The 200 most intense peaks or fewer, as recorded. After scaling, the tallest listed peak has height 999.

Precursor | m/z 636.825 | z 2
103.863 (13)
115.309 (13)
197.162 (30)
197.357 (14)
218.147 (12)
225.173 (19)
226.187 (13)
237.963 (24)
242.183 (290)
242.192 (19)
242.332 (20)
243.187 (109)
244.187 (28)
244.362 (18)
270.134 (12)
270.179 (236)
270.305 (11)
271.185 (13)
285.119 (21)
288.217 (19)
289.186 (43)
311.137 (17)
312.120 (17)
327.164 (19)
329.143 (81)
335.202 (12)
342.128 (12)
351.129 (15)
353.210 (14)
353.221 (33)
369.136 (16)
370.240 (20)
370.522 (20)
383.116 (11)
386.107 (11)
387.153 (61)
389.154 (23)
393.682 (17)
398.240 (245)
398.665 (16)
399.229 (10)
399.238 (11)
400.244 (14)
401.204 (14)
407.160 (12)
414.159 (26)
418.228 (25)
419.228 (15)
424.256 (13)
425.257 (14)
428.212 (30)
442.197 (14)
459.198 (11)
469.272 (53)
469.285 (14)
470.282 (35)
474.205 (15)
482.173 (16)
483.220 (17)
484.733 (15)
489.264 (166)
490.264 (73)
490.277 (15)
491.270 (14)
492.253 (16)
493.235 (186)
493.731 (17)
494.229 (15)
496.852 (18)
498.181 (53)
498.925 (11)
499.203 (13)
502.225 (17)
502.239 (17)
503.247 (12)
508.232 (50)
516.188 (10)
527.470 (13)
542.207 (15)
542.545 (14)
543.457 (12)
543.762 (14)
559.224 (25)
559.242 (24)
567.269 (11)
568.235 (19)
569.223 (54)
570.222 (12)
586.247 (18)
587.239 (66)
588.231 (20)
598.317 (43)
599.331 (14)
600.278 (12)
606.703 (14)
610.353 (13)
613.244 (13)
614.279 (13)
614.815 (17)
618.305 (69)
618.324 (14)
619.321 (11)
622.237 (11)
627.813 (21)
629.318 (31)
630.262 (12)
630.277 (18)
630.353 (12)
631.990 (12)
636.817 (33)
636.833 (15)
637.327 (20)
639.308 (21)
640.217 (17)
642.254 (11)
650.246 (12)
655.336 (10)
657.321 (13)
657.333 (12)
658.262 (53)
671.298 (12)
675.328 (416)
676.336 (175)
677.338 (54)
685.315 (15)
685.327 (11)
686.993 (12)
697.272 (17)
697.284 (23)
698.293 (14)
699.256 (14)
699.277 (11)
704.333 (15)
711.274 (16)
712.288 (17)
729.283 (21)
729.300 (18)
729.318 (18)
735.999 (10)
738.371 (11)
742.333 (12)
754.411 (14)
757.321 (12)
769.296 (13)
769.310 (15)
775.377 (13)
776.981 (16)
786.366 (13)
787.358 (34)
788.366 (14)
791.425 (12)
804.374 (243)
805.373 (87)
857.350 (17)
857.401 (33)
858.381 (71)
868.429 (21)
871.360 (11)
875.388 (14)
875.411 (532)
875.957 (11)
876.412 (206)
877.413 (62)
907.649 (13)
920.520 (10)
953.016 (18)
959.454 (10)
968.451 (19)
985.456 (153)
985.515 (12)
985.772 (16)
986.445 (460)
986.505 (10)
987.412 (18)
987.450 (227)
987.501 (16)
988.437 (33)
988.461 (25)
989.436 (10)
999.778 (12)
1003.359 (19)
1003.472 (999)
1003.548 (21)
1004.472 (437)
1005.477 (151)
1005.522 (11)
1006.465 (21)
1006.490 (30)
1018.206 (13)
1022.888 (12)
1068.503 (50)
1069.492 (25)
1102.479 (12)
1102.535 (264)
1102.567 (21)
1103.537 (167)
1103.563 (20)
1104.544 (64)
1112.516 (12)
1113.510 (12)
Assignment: [Carbamidomethyl]-IVQAEGEAEAAK (prob. 85%)
Elemental formula: C53H89N15O21; Share of listed intensity explained: 71%; Bonds covered: 10 of 11; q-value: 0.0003
Fragment ions:
mz,ion
218.147,y2+
242.183,a2+
243.187,a2+ iso1
270.179,b2+
271.185,b2+ iso1
289.186,y3+
329.143,internal QAE
370.240,a3+
393.682,y8-H2O++
398.240,b3+
401.204,y4-NH3+
418.228,y4+
419.228,y4+ iso1
428.212,internal VQAE
469.272,b4+
489.264,y5+
490.264,y5+ iso1
491.270,y5+ iso2
493.235,y10-H2O++
502.239,y10++
598.317,b5+
618.305,y6+
627.813,precursor-H2O++
655.336,b6+
657.321,y7-H2O+
675.328,y7+
676.336,y7+ iso1
677.338,y7+ iso2
786.366,y8-H2O+
787.358,y8-NH3+
788.366,y8-NH3+ iso1
804.374,y8+
805.373,y8+ iso1
857.401,y9-H2O+
858.381,y9-NH3+
875.411,y9+
876.412,y9+ iso1
877.413,y9+ iso2
985.456,y10-H2O+
986.445,y10-NH3+
987.450,y10-NH3+ iso1
988.461,y10-NH3+ iso2
1003.472,y10+
1004.472,y10+ iso1
1005.477,y10+ iso2
1102.535,y11+
1103.537,y11+ iso1
1104.544,y11+ iso2

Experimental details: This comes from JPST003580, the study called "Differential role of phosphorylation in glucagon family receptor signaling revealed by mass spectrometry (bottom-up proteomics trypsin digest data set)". Species: Homo sapiens. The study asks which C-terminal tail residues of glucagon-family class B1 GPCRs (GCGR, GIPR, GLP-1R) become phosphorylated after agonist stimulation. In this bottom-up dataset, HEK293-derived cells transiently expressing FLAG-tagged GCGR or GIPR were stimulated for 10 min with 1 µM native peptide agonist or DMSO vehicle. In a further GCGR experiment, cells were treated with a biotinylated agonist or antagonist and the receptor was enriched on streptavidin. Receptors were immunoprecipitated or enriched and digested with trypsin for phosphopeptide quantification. Sample details: strain: FreeStyle 293-F; material: cells; treatment: biotinylated GCGR agonist; dose: 1 µM; time: 10 min. The digest was prepared with trypsin.